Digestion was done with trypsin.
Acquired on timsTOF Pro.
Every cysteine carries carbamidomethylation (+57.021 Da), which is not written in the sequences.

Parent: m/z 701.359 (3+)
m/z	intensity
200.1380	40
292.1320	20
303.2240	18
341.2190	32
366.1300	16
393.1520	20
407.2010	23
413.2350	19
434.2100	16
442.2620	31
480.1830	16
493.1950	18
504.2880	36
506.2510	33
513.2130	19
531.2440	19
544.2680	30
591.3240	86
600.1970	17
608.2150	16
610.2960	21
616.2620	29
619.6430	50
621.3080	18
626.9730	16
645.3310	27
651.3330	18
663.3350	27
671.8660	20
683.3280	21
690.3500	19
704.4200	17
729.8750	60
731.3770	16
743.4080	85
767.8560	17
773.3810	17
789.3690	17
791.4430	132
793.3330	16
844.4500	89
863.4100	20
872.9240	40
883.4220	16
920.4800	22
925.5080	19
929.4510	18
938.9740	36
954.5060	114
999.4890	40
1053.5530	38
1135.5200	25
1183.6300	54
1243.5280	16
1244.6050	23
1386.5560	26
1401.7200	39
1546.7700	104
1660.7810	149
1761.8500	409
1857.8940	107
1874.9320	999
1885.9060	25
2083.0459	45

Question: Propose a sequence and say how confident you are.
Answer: {"NILTDSGGYQVYSLSSNRK": "99%"}

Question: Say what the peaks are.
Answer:
a(2): 200.1380
int. YQ: 292.1320
b(3): 341.2190
b(4): 442.2620
y(4): 504.2880
y(5): 591.3240
y(13)^2+: 729.8750
y(14)^2+: 773.3810
y(7): 791.4430
y(16)-NH3^2+: 872.9240
y(17)-NH3^2+: 929.4510
y(8): 954.5060
y(12): 1401.7200
y(15): 1660.7810
y(16): 1761.8500
y(17)-NH3: 1857.8940
y(17): 1874.9320

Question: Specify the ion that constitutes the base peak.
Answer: At m/z 1874.9320 the ion is y(17), which denotes the last 17 residues (LTDSGGYQVYSLSSNRK), charge 1+.

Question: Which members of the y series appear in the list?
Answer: y4, y5, y7, y8, y12, y13, y14, y15, y16 and y17.

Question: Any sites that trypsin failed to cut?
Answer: n = 1; after R18.